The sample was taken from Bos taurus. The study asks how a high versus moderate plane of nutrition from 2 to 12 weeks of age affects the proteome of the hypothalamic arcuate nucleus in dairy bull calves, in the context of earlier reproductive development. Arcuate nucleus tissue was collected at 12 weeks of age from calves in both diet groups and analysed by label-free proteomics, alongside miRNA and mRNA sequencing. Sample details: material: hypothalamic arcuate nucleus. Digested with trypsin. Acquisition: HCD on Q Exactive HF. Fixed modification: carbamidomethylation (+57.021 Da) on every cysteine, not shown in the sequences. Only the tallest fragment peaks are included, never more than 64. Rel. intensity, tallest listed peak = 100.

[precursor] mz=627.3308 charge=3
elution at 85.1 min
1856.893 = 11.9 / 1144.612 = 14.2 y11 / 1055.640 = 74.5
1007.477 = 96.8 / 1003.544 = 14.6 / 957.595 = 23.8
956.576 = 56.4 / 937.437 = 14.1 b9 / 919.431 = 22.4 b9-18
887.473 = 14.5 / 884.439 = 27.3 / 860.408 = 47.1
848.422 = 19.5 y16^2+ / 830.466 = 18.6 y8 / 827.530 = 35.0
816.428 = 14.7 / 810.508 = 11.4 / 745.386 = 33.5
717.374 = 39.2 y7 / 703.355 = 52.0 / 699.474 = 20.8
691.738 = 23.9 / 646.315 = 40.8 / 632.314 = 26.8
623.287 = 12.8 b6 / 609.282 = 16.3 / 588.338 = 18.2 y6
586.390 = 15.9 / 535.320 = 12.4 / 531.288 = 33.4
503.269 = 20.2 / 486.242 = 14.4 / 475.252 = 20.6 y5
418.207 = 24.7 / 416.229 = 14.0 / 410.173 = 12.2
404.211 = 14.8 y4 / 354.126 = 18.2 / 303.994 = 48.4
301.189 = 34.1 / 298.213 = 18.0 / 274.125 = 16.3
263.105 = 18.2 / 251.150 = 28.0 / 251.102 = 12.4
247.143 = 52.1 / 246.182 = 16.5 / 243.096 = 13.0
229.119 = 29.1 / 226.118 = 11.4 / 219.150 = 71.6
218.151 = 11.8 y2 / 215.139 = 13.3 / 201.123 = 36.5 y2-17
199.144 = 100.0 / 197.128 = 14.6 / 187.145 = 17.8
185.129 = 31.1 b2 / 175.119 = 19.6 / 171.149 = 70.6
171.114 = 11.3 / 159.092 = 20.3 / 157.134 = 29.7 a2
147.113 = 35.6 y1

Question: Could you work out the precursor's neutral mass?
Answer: With 1.00728 as the proton mass, (m/z − 1.00728) × 3 = 1878.971 Da.

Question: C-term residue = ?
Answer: K, lysine.

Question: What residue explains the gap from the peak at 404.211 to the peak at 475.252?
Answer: Gap 71.041: alanine (A), residue mass 71.037.

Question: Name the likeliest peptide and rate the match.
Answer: LAEGDHINSLLEIADAAK
Chance of being right: 99%
Looks chimeric with: VFFDVDIGGER (2+), giving y1 at 175.119 | b2 at 247.143 | y4 at 418.207 | y5 at 531.288 | y6 at 646.315 | y7 at 745.386 | y8 at 860.408 | y9 at 1007.477